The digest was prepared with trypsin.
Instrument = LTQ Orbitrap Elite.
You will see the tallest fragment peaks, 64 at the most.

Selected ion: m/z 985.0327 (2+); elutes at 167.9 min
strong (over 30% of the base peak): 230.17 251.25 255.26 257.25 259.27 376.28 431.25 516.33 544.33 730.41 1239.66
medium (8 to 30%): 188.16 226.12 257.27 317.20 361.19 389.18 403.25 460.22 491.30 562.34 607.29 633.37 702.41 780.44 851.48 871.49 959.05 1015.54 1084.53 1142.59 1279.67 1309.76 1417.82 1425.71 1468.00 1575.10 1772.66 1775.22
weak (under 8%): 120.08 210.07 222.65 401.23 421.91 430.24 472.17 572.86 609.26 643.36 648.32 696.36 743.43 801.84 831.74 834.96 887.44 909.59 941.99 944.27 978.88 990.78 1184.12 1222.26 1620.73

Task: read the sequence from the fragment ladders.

Converting the precursor at m/z 985.0327 (2+) to neutral mass gives 1968.051 Da.

Reading from the C-terminal end, the y series starts at water plus a proton (19.018):
y1 376.28: +357.26 = K(+229.16)
y2 491.30: +115.02 = D
y3 562.34: +71.04 = A
y4 633.37: +71.03 = A
y5 780.44: +147.07 = F
y6 851.48: +71.04 = A
y? 1239.66: +388.18 = a stretch of undetermined residues
Difference between MH+ and the last y ion: 729.40 = a stretch of undetermined residues

Series: b; read from: N-terminus; start: a proton (1.007):
b1 317.20: +316.19 = S with the terminal +229.16
b2 431.25: +114.05 = N
b3 544.33: +113.08 = L/I
b4 730.41: +186.08 = W

Putting the steps together: [+229.1629]-SNLW<gap 388.18>AFAADK[+229.1629]. This is not a full sequence. Leu and Ile weigh the same, so both are written L.

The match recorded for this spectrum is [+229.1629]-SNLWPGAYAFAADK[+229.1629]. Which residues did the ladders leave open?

- PGAY: calculated 388.175, observed 388.18
Calculated mass 1968.051 Da; observed 1968.051 Da.

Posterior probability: 99%
Peak annotations: 120.08 [immonium F], 226.12 [internal PGA], 230.17 [whole tag], 317.20 [b_1], 361.19 [internal AFAA], 376.28 [y_1], 389.18 [internal PGAY], 403.25 [a_2], 431.25 [b_2], 460.22 [internal PGAYA], 491.30 [y_2], 516.33 [a_3], 544.33 [b_3], 562.34 [y_3], 607.29 [internal PGAYAF], 633.37 [y_4], 702.41 [a_4], 730.41 [b_4], 780.44 [y_5], 851.48 [y_6], 1239.66 [y_10]